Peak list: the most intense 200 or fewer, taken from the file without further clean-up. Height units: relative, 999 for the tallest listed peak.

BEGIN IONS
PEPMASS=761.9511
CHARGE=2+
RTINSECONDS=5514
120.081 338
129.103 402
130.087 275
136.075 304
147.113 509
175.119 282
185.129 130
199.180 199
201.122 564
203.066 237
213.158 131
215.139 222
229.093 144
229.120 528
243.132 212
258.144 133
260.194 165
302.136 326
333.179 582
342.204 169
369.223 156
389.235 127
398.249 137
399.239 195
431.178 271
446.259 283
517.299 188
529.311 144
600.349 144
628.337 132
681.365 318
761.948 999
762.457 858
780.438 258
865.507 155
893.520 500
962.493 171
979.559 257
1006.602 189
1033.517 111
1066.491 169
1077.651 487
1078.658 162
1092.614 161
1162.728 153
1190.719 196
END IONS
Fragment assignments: 761.948 = p²⁺, 762.457 = p²⁺+i, 333.179 = y3, 147.113 = y1, 893.520 = b9, 1077.651 = b11, 129.103 = y1-H2O, 681.365 = b7, 446.259 = y4, 130.087 = y1-NH3, 780.438 = b8, 1190.719 = b12, 1006.602 = b10, 517.299 = y5, 1078.658 = b11+i, 1162.728 = a12, 398.249 = b4, 258.144 = y2-H2O
Suggested sequence: AGLRPADVILAIGEK - near certain
Molecular formula: C68H119N19O20 | Monoisotopic mass: 1521.8879 Da | Precursor mass error: -0.2 ppm | Cleavages seen: 8 of 14 | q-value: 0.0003 | Protein: Serine protease HTRA2, mitochondrial (Htra2, F7FLZ6) | Location: 405-419 | Species: Rattus norvegicus | Precursor neutral mass: 1521.888 Da | Residues whose order the peaks leave open: A1-R4, P5-D7, G13-E14

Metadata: The sample comes from Rattus norvegicus. Conditions of this sample: material: neonatal cardiomyocyte and sympathetic neuron co-culture cells; treatment: co-culture with sympathetic stellate neurons. Digestion was done with trypsin. Data were collected on Q Exactive.